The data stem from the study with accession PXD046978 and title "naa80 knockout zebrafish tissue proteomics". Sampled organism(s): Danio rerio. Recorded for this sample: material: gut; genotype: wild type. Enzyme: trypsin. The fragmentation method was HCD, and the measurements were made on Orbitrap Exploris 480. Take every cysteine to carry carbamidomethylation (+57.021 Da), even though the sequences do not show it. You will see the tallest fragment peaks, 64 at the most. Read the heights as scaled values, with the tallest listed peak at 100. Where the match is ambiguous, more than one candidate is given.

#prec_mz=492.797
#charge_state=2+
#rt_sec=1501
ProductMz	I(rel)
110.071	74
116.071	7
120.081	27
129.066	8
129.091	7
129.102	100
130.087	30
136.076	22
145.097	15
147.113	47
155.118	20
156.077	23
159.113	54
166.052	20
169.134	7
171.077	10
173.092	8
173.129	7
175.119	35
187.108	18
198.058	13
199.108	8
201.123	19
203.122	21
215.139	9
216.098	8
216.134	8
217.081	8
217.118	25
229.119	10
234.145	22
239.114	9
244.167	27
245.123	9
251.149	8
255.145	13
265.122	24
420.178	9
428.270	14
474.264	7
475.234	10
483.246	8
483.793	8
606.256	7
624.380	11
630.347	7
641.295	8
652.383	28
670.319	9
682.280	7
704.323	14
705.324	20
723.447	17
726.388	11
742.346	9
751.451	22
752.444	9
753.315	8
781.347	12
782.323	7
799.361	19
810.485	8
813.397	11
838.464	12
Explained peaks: [(147.113, "y1"), (234.145, "y2"), (428.270, "y8(2+)"), (229.119, "b2"), (652.383, "b6"), (751.451, "b7"), (838.464, "b8"), (129.102, "y1-H2O"), (130.087, "y1-NH3"), (216.134, "y2-H2O"), (217.118, "y2-NH3"), (215.139, "y4-NH3(2+)"), (201.123, "a2"), (624.380, "a6"), (810.485, "a8"), (483.793, "p-H2O(2+)")]
Putative peptide: EVRPGIVSK
Match confidence: confident
Modifications: none
Chemical formula: C43H77N13O13
Share of listed intensity explained: 34%
Bonds covered: 5 of 8
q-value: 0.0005
Protein match: Eukaryotic translation initiation factor 2 subunit 3 (eif2s3, F1QGW6)
Position in protein: 295-303
Protein's organism: Danio rerio
Measured neutral mass: 983.579 Da
Cleavage: one end was not made by the enzyme
Stretches of unproven order: R3-I6